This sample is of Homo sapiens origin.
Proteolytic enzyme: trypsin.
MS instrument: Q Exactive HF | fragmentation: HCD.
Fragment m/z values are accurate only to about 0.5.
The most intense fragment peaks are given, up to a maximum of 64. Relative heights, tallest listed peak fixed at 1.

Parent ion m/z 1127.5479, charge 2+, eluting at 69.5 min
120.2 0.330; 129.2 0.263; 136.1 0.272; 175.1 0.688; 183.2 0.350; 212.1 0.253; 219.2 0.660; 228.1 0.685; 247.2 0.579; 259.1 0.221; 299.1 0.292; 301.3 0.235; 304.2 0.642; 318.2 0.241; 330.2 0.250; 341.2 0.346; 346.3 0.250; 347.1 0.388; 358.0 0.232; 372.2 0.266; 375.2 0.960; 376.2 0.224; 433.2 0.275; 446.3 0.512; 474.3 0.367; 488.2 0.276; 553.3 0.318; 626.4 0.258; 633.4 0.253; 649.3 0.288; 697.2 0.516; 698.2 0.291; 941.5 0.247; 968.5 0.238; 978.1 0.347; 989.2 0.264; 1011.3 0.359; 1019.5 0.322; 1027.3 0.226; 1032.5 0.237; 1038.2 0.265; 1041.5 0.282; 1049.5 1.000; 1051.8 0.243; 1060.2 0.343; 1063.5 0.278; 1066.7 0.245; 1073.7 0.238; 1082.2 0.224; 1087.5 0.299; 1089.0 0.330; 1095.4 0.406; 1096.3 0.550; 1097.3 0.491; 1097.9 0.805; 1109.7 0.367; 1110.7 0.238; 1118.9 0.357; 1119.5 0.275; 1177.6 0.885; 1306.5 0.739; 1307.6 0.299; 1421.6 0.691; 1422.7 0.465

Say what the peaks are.
y1 +R at 175.1, y2 +E at 304.2, y3 +E at 433.2, y5 +SL at 633.4, y9 at 1049.5, y11 +GA at 1177.6, y12 +E at 1306.5, y13 +D at 1421.6, b2 +FV at 247.2, b3 +A at 318.2, b4 +G at 375.2, b5 +V at 474.3, y9-NH3 at 1032.5, a2 at 219.2, a5 at 446.3, precursor-H2O^2 at 1118.9, b4 iso1 at 376.2, y12 iso1 at 1307.6, y13 iso1 at 1422.7

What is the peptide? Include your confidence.
FVAGVIFVDEGAAC[+57.0215]GQSLEER
Confidence: strong